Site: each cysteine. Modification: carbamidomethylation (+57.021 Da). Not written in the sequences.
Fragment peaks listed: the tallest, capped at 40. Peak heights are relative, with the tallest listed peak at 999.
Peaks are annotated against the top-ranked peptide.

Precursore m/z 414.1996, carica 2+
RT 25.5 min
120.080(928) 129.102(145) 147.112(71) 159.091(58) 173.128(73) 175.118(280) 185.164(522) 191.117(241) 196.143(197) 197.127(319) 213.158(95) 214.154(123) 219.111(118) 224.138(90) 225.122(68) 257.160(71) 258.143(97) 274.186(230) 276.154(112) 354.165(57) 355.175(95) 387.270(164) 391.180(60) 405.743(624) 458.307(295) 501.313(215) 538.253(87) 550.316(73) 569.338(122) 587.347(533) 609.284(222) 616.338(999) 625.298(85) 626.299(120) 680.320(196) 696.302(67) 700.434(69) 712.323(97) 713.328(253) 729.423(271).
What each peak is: 147.112 [y1+ +K] | 276.154 [y2+ +E] | 391.180 [y3+ +D] | 609.284 [y5+ +AF] | 680.320 [y6+ +A] | 219.111 [b2+ +FA] | 129.102 [y1-H2O+] | 258.143 [y2-H2O+] | 191.117 [a2+] | 120.080 [Imm-F]
Potential peptides:
- FAAFDEK (prob. 99%)
Mods: none | Molecular formula: C39H54N8O12 | Calculated monoisotopic mass: 826.3861 Da | Mass error: -1.8 ppm | Share of listed intensity explained: 26% | Protein match: DNA ligase IV (lig-4, Q95YE6) | Position in protein: 480-486 | Stretches of unproven order: A3-F4

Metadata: Species: Caenorhabditis elegans. Embryo extracts incubated with GFP-Trap beads, washed, boiled in SDS buffer, SDS-PAGE and in-gel digestion; nanoLC (C18, 73-min gradient) on Orbitrap Exploris 480 with FAIMS Pro (CV -45/-65), DDA, label-free quantification. Conditions of this sample: material: embryos; treatment: heat stress (26 °C); extract: GFP-Trap immunoprecipitation. Digestion was done with trypsin. Spectra from Orbitrap Exploris 480, fragmentation method HCD.